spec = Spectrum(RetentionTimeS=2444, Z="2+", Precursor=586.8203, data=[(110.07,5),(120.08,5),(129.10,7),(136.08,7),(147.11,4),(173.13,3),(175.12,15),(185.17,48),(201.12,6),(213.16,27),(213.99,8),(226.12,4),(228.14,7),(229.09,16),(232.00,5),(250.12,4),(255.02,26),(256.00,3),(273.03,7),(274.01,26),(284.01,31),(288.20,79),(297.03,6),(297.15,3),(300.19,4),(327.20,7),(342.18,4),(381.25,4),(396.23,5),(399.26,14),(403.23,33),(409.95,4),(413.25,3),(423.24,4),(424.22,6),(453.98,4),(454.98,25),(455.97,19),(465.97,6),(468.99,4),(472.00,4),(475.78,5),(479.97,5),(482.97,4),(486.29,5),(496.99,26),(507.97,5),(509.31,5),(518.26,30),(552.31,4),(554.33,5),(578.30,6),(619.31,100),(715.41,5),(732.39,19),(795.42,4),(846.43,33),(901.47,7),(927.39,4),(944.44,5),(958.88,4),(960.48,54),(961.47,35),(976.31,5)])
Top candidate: VLNNITN[Deamidated]DLR (99%)
Modifications: deamidation on N7 | Formula: C49H85N15O18 | Backbone bonds with an ion: 8 of 9 | Protein: Macrophage scavenger receptor types I and II (MSR1, P21757) | Residues: 246-255 | Precursor neutral mass: 1171.626 Da | Residues whose order the peaks leave open: V1-L2
Fragment matches: 175.12 y1 | 288.20 y2 | 403.23 y3 | 518.26 y4 | 619.31 y5 | 732.39 y6 | 846.43 y7 | 960.48 y8 | 213.16 b2 | 327.20 b3 | 554.33 b5 | 423.24 b4-H2O | 424.22 b4-NH3 | 185.17 a2 | 578.30 precursor-NH3²⁺ | 228.14 int(LN) | 229.09 int(NN) | 342.18 int(LNN)

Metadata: Taxon: Homo sapiens. Proteins were digested with trypsin. Acquired with HCD fragmentation.